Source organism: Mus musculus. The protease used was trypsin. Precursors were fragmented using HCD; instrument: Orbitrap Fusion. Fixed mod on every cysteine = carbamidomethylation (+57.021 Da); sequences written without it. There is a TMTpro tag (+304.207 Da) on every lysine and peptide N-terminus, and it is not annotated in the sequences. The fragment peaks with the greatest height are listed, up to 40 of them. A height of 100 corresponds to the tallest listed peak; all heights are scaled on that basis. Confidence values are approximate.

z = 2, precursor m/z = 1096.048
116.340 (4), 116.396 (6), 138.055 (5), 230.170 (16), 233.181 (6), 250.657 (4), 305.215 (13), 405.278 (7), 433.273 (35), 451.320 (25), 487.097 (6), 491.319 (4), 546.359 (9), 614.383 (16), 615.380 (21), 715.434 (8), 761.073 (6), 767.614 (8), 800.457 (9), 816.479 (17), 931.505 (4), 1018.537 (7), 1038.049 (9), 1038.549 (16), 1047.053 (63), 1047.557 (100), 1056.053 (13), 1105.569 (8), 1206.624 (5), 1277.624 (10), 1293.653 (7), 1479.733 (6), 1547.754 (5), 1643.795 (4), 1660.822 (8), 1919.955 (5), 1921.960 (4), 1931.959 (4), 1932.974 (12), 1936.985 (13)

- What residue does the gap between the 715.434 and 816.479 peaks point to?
  The spacing of 101.045 matches threonine (T), whose residue mass is 101.048.

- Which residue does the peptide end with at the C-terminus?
  K, lysine.

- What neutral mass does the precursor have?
  It comes to 2190.081 Da, via (m/z − 1.00728) × 2.

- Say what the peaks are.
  {"y1": 451.320, "y2": 614.383, "y3": 715.434, "y4": 816.479, "y5": 931.505, "y6": 1018.537, "y7": 1105.569, "y8": 1206.624, "y9": 1293.653, "b1": 433.273, "b2": 546.359, "y12-H3PO4": 1547.754, "y13-H3PO4": 1660.822, "b3-H3PO4": 615.380, "b5-H3PO4": 800.457, "b10-H3PO4": 1277.624, "b12-H3PO4": 1479.733, "a1": 405.278, "precursor-H3PO4^2+": 1047.053, "intact tag": 305.215, "precursor-H3PO4^2+ isotope": 1047.557}

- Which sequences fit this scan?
  QLS(ph)GQSTSSDTTYK, confident, 99%

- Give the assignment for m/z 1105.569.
  For m/z 1105.569, the assignment is y7: the last 7 residues (SSDTTYK), charge 1+.

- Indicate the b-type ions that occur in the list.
  b1 and b2.

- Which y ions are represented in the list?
  y1, y2, y3, y4, y5, y6, y7, y8 and y9.